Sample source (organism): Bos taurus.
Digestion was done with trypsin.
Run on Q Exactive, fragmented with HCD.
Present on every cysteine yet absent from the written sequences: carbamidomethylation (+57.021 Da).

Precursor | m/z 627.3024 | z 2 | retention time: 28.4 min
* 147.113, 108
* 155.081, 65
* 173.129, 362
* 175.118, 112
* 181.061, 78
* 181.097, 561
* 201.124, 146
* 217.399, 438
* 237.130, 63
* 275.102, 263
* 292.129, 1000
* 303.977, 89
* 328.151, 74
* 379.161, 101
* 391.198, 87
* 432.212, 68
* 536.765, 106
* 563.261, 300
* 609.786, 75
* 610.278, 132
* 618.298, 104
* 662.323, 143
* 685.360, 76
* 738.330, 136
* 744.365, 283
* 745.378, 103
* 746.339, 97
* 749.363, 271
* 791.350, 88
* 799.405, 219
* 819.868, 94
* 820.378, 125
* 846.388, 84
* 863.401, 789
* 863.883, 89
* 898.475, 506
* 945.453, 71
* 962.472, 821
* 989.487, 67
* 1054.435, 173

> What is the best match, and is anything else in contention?
YQVNSVSM[+15.9949]GPR
Probability: 99%

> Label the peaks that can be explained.
155.081 → int. GP
175.118 → y1
275.102 → b2-NH3
292.129 → b2
391.198 → b3
432.212 → y8++
536.765 → y10-H2O++
563.261 → y5
618.298 → parent-H2O++
662.323 → y6
685.360 → y7-CH4SO
749.363 → y7
799.405 → y8-CH4SO
846.388 → y8-NH3
863.401 → y8
898.475 → y9-CH4SO
945.453 → y9-NH3
962.472 → y9